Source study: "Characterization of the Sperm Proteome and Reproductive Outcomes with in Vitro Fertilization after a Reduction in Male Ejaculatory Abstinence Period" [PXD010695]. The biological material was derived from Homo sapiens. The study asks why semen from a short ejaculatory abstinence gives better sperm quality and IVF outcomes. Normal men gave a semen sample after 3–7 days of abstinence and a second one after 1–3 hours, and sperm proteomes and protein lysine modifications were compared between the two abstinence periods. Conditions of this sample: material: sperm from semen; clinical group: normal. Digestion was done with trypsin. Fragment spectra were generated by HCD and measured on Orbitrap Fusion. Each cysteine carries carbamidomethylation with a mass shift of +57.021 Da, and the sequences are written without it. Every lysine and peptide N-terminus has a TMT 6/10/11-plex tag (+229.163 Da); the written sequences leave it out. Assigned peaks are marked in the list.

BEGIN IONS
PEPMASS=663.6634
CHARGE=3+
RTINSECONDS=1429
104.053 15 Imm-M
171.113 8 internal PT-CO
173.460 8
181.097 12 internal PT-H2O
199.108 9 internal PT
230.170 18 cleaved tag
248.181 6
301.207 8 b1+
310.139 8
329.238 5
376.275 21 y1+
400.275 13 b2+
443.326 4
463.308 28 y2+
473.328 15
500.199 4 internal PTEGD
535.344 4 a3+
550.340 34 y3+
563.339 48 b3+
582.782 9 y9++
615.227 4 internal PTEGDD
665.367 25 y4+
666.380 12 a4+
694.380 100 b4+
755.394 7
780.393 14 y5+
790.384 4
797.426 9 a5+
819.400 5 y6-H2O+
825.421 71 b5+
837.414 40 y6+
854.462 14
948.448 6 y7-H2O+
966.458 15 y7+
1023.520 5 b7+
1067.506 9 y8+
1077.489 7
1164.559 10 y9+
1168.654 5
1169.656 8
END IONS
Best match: AVYMMPTEGDDSSK 99%
Chemical formula: C79[13C]8H139N17[15N]2O29S2
Calculated monoisotopic mass: 1987.9637 Da
Matched intensity: 86%
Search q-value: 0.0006
From protein: Ubiquitin carboxyl-terminal hydrolase 7 (USP7, Q93009)
Protein positions: 241-254
Precursor neutral mass: 1987.968 Da
Stretches of unproven order: none